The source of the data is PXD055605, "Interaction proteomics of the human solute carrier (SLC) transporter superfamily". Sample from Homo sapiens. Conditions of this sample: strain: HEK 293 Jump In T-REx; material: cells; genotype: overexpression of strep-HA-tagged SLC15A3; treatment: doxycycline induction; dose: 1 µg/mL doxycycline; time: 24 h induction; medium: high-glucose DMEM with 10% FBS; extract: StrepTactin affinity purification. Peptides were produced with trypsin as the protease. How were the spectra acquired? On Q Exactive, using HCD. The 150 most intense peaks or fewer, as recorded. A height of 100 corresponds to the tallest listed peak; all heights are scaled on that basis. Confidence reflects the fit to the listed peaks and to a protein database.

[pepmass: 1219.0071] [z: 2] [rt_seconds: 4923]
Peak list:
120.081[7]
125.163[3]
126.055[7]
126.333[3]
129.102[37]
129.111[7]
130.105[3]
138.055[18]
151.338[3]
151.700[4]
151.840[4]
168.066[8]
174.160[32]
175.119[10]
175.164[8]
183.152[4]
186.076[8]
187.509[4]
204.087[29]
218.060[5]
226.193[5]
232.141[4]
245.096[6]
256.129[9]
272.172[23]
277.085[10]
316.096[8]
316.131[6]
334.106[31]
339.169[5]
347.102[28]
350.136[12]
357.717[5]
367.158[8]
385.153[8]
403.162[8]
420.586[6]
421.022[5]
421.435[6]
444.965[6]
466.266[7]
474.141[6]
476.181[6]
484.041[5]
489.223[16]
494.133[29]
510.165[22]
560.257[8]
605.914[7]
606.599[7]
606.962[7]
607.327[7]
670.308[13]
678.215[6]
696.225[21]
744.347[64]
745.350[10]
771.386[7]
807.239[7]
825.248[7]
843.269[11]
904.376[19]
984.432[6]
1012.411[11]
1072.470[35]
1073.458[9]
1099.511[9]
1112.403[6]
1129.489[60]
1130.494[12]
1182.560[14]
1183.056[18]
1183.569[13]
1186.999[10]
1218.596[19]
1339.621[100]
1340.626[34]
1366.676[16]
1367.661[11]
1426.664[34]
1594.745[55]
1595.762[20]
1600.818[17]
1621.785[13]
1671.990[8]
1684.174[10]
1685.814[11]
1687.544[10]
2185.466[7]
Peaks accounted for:
175.119 y_1
272.172 y_2
489.223 y_4
560.257 y_5
744.347 y_7
904.376 y_8
1072.470 y_10
1129.489 y_11
1339.621 y_13
670.308 y_13++
1426.664 y_14
1594.745 y_16
350.136 b_3
510.165 b_4
696.225 b_6
843.269 b_7
678.215 b_6-H2O
825.248 b_7-H2O
1186.999 p-CH4SO++
218.060 int. C[Carbamidomethyl]G
245.096 int. M[Oxidation]P
256.129 int. PAS
277.085 int. EM[Oxidation]
316.096 int. GEM[Oxidation]-H2O
316.131 int. M[Oxidation]PA
334.106 int. GEM[Oxidation]
347.102 int. C[Carbamidomethyl]GE
403.162 int. M[Oxidation]PAS
466.266 int. PASPL
120.081 Imm-F
745.350 y_7 isotope
1130.494 y_11 isotope
1340.626 y_13 isotope
1595.762 y_16 isotope
Rank 1: [Formyl]-SSFC[Carbamidomethyl]GEM[Oxidation]PASPLGPAC[Carbamidomethyl]PSAGC[Carbamidomethyl]PR (0.45); alternatively S[Formyl]SFC[Carbamidomethyl]GEM[Oxidation]PASPLGPAC[Carbamidomethyl]PSAGC[Carbamidomethyl]PR (0.20); alternatively SS[Formyl]FC[Carbamidomethyl]GEM[Oxidation]PASPLGPAC[Carbamidomethyl]PSAGC[Carbamidomethyl]PR (0.20)
Taxon: Homo sapiens
Neutral mass: 2436.000 Da